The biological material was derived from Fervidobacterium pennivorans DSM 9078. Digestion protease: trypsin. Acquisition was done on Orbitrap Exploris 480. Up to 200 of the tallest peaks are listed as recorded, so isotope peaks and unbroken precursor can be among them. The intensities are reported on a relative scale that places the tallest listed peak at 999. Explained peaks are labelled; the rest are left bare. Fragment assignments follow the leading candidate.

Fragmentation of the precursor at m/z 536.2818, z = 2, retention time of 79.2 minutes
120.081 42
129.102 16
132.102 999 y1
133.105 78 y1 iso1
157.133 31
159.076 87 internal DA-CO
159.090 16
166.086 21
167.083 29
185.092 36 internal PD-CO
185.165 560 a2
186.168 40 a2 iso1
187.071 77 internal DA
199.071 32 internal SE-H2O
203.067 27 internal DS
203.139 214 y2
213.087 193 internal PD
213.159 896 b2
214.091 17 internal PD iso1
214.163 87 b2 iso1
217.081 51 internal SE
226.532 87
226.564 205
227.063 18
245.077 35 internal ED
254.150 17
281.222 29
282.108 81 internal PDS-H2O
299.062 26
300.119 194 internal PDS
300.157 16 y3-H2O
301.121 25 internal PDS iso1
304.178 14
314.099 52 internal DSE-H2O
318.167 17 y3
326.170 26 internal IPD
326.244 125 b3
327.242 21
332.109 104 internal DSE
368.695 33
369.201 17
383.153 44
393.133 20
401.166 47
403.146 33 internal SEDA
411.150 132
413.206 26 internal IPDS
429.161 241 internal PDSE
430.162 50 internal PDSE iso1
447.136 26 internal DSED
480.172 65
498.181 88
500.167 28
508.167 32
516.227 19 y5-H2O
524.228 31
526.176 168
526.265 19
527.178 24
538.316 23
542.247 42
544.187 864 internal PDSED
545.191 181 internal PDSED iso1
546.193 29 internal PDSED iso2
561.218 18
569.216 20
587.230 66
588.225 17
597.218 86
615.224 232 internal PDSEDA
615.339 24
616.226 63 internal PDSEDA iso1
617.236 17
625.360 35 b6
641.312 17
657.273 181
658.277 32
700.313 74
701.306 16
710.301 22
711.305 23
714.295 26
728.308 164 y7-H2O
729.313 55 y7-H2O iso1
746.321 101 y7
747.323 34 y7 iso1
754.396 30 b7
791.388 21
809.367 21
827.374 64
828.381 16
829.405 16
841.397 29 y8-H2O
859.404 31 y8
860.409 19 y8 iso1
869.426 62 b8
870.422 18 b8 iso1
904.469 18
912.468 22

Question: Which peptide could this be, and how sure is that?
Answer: IVIPDSEDAL 99%

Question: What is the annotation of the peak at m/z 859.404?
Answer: The signal at m/z 859.404 is annotated y8: the last 8 residues (IPDSEDAL), charge 1+.